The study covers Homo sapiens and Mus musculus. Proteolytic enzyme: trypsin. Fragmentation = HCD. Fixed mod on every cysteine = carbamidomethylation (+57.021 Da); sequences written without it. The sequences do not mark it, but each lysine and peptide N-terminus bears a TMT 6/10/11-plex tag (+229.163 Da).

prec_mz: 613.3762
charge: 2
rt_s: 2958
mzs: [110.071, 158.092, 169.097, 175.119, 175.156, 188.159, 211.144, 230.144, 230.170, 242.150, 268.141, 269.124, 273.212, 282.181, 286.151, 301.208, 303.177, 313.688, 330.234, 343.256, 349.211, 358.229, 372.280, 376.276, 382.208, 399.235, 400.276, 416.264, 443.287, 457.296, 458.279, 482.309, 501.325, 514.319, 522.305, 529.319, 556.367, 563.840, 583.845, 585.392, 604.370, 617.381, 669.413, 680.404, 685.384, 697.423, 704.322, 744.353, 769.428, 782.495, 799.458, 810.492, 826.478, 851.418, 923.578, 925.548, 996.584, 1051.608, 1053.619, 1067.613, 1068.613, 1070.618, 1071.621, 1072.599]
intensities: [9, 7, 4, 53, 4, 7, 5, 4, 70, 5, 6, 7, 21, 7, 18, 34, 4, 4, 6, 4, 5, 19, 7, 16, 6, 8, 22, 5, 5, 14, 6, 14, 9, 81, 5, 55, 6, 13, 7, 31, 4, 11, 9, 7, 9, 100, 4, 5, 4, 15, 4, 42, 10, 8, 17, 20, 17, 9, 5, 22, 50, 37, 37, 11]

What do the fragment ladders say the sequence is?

Precursor record: m/z 613.3762 | charge 2+ | neutral mass 1224.738 Da.

y ladder from the C-terminus, baseline water + proton = 19.018:
y1 175.119: +156.101 = R
y2 303.177: +128.058 = Q
y3 416.264: +113.087 = L/I
y(n) 826.478: +410.214 = unidentified residues
y(n) 925.548: +99.070 = V
Subtracting the last y ion from MH+: 300.20 = A with the terminal +229.16

b series, N-terminal end first, starting from the mass of a proton (1.007):
b1 301.208: +300.201 = A with the terminal +229.16
b2 400.276: +99.068 = V
b3 529.319: +129.043 = E
b(n) 810.492: +281.173 = unidentified residues
b(n) 923.578: +113.086 = L/I
From: last b ion; to: whole peptide (MH+ - H2O); difference: 284.16 = a gap that could be Q + R

The steps fix AVE[gap 281.173]LQR, where a mass stands for residues that they leave open. Leu and Ile weigh the same, so both are written L.

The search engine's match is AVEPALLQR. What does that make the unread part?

281.173 Da is PAL, whose residues add up to 281.174.
Calculated mass 1224.739 Da; observed 1224.738 Da.

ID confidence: 99%
Explained peaks:
y1-NH3 158.092
internal PA 169.097
y1 175.119
intact tag 230.170
internal LQ 242.150
a1 273.212
internal PAL 282.181
y2-NH3 286.151
b1 301.208
y2 303.177
a2 372.280
y3-NH3 399.235
b2 400.276
y3 416.264
a3 501.325
b3 529.319
precursor-H2O++ 604.370
y6-NH3 680.404
a6 782.495
b6 810.492
y7 826.478
b7 923.578
y8 925.548